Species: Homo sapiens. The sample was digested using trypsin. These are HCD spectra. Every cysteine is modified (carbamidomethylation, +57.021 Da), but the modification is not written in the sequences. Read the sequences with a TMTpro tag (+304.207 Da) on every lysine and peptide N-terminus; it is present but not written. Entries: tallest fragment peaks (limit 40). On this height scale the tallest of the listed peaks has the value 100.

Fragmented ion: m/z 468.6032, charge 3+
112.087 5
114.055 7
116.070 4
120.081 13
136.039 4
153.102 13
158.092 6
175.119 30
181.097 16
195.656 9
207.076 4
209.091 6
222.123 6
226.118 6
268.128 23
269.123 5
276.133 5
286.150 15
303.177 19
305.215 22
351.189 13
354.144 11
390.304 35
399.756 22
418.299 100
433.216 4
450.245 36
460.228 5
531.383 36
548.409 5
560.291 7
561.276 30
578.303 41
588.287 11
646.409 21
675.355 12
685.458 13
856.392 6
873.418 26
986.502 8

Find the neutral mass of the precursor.
First m/z − 1.00728, then × 3: 1402.788 Da.

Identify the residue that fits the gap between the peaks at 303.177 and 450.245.
A gap of 147.068 fits phenylalanine (F), residue mass 147.068.

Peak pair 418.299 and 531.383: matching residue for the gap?
The gap equals 113.084 and corresponds to leucine or isoleucine (L/I), which has a residue mass of 113.084.

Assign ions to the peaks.
b1 = 418.299, y4 = 578.303, b2 = 531.383, y3 = 450.245, a1 = 390.304, y4-NH3 = 561.276, y1 = 175.119, y7 = 873.418, whole tag = 305.215, b3 = 646.409, y2 = 303.177, int T[Dehydrated]P = 181.097, y2-NH3 = 286.150, int T[Dehydrated]P-CO = 153.102, imm(F) = 120.081, y5 = 675.355, y8 = 986.502, y4-H2O = 560.291, int PQ = 226.118, y1-NH3 = 158.092, y7-NH3 = 856.392, int QF = 276.133, imm(R-NH3) = 112.087, y3-NH3 = 433.216

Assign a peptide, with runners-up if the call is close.
- IIDT[Dehydrated]PQFQR [90%]

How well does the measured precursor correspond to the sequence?
With a calculated m/z of 468.6037, the error comes to -1.1 ppm.

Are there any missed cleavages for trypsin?
Zero.